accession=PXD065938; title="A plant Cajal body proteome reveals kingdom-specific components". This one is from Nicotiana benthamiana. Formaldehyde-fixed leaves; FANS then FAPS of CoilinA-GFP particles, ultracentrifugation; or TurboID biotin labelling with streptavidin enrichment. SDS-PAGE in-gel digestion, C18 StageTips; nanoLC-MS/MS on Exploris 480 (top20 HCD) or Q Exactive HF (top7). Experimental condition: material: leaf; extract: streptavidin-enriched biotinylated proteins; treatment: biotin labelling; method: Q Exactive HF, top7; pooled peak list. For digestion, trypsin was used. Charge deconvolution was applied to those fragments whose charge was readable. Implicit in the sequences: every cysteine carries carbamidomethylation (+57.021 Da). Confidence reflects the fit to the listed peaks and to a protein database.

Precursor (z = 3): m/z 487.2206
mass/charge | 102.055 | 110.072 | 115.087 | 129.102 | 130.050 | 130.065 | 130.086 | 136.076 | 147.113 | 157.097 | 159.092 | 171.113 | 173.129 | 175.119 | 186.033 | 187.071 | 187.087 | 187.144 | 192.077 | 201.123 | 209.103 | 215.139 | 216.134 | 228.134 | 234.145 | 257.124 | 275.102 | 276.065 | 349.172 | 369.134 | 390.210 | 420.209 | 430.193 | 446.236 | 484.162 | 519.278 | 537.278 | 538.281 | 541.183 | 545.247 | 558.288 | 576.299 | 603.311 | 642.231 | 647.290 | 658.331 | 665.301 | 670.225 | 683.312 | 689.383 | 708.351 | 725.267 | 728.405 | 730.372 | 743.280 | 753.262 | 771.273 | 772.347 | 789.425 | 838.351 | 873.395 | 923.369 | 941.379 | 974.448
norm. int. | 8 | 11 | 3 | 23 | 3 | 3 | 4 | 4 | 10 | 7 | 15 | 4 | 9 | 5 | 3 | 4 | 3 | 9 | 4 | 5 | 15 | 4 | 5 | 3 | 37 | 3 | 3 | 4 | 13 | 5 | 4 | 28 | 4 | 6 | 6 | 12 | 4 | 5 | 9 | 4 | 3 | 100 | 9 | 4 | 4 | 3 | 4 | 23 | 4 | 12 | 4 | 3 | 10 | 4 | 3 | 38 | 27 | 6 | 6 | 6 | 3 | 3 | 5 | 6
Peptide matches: {"AHCDGETLGVADSK": "99%"}
Modified residues: only the fixed ones | Chemical formula: C58H94N18O24S | Calculated monoisotopic mass: 1458.6409 Da | Mass error: -0.6 ppm | Explained intensity: 73% | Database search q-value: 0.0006 | Neutral mass: 1458.640 Da | Stretches of unproven order: A1-H2
Annotation: 147.11 = y1 | 234.15 = y2 | 349.17 = y3 | 420.21 = y4 | 519.28 = y5 | 576.30 = y6 | 689.38 = y7 | 209.10 = b2 | 369.13 = b3 | 484.16 = b4 | 541.18 = b5 | 670.23 = b6 | 771.27 = b7 | 941.38 = b9 | 129.10 = y1-H2O | 130.09 = y1-NH3 | 216.13 = y2-H2O | 558.29 = y6-H2O | 753.26 = b7-H2O | 923.37 = b9-H2O | 642.23 = a6 | 743.28 = a7 | 157.10 = int GV | 171.11 = int LG | 187.07 = int GE | 187.14 = int TL-CO | 215.14 = int TL | 228.13 = int GVA | 276.07 = int CD | 102.06 = imm E | 110.07 = imm H